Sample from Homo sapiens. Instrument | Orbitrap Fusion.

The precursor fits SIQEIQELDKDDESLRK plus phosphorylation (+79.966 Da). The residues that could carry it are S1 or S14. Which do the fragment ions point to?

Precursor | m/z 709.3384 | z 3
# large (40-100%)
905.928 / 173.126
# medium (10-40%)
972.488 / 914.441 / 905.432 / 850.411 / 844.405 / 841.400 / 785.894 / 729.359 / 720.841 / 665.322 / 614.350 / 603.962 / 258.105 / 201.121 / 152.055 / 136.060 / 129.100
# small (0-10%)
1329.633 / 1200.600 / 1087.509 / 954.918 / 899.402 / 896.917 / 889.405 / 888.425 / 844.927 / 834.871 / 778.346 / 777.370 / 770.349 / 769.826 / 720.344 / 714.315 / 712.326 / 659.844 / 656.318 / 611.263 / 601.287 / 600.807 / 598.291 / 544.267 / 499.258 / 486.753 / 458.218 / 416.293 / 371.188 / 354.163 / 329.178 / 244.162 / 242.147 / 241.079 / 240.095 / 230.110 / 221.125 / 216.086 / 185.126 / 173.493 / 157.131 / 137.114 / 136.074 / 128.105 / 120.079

S14 bears the modification, and the peptide is SIQEIQELDKDDES[Phospho]LRK. What is seen for b2+ at 201.121, b3+ at 329.178 and y14++ at 899.402 fits S14 and does not fit S1.

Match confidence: very strong, 99%
Fragment matches:
ion	m/z
y3+	416.293
y5+	712.326
y11++	714.315
y12++	778.346
y14++	899.402
b2+	201.121
b3+	329.178
b4+	458.218
y1-H2O+	129.100
y5-H3PO4+	614.350
y7-H3PO4+	844.405
y8-H3PO4+	972.488
y8-H3PO4++	486.753
y9-H3PO4+	1087.509
y9-H3PO4++	544.267
y10-H3PO4+	1200.600
y10-H3PO4++	600.807
y11-H3PO4+	1329.633
y11-H3PO4++	665.322
y12-H3PO4++	729.359
y12-NH3++	769.826
y13-H3PO4++	785.894
y14-H3PO4++	850.411
y15-H3PO4++	914.441
y15-NH3++	954.918
a2+	173.126
internal QE-CO	230.110
internal QE-H2O	240.095
internal IQ	242.147
internal QE	258.105
internal IQE	371.188